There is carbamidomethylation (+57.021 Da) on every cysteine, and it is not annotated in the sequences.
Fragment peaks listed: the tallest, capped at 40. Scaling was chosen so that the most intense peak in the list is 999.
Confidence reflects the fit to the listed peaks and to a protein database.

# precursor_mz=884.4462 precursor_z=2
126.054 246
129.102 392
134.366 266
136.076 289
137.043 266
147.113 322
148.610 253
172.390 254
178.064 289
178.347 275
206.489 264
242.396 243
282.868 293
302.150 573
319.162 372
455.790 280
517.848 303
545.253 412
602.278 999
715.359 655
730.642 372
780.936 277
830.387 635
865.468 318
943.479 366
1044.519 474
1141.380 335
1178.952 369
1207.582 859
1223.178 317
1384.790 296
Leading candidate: ATFAGLYTLDIGPEGDK
Confidence in the match: confident
Mods: none | Theoretical neutral mass: 1766.8727 Da | Error: +2.9 ppm | Backbone bonds with an ion: 9 of 16 | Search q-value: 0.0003 | Precursor neutral mass: 1766.878 Da
Ion assignments:
126.054 246 (none)
129.102 392 (y1-H2O)
134.366 266 (none)
136.076 289 (imm Y)
137.043 266 (none)
147.113 322 (y1)
148.610 253 (none)
172.390 254 (none)
178.064 289 (none)
178.347 275 (none)
206.489 264 (none)
242.396 243 (none)
282.868 293 (none)
302.150 573 (b3-H2O)
319.162 372 (y3)
455.790 280 (none)
517.848 303 (none)
545.253 412 (y5)
602.278 999 (y6)
715.359 655 (y7)
730.642 372 (none)
780.936 277 (none)
830.387 635 (y8)
865.468 318 (none)
943.479 366 (y9)
1044.519 474 (y10)
1141.380 335 (none)
1178.952 369 (none)
1207.582 859 (y11)
1223.178 317 (none)
1384.790 296 (none)

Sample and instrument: In terms of species, the sample is from Sparus aurata. Sample conditions: material: skin mucus; treatment: hypoxia. The protease used was trypsin. Spectrometer: Q Exactive.